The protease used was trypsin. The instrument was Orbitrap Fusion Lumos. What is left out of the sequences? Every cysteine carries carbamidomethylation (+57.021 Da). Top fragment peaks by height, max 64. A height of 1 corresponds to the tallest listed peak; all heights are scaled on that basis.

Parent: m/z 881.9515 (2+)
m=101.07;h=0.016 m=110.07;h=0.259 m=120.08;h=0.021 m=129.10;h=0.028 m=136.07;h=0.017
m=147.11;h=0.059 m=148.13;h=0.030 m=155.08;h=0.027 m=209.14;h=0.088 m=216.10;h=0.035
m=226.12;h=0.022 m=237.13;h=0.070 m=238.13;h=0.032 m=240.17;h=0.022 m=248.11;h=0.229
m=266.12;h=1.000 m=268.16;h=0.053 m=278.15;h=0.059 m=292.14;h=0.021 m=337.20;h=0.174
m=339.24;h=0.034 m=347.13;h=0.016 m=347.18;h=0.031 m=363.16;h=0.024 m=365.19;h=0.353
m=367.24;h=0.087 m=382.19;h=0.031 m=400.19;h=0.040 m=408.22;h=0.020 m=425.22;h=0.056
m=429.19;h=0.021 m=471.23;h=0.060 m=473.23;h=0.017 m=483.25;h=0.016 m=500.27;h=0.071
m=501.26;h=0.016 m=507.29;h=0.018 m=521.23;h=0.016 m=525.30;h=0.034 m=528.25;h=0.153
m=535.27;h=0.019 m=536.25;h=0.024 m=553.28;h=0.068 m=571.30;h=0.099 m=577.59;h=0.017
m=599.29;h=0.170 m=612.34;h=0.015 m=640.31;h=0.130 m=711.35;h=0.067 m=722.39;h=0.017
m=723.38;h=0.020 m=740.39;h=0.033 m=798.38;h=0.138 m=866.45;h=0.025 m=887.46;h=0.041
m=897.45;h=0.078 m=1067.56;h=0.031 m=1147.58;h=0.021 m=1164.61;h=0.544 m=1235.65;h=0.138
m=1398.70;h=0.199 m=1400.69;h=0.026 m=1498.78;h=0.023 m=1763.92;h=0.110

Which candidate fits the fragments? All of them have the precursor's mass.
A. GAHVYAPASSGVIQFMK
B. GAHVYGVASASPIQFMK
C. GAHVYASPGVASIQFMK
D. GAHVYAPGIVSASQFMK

GAHVYAPGIVSASQFMK (D). Ion types: b and y; matched: 13 for A, 9 for B, 11 for C and 17 for D.

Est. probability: 0.99
Peak assignments:
101.07,a2
110.07,immonium H
120.08,immonium F
129.10,y1-H2O
136.07,immonium Y
147.11,y1
155.08,int. PG
209.14,int. HV-CO
216.10,int. SQ
226.12,int. APG
237.13,int. HV
238.13,a3
248.11,b3-H2O
266.12,b3
268.16,int. PGI
278.15,y2
337.20,a4
347.18,b4-H2O
363.16,int. SQF
365.19,b4
367.24,int. PGIV
425.22,y3
471.23,int. AHVY
528.25,b5
535.27,y4-H2O
536.25,y4-NH3
553.28,y4
571.30,a6
599.29,b6
640.31,y5
711.35,y6
740.39,y14-H2O²⁺
798.38,y7
866.45,b9
897.45,y8
1067.56,y10
1147.58,y11-NH3
1164.61,y11
1235.65,y12
1398.70,y13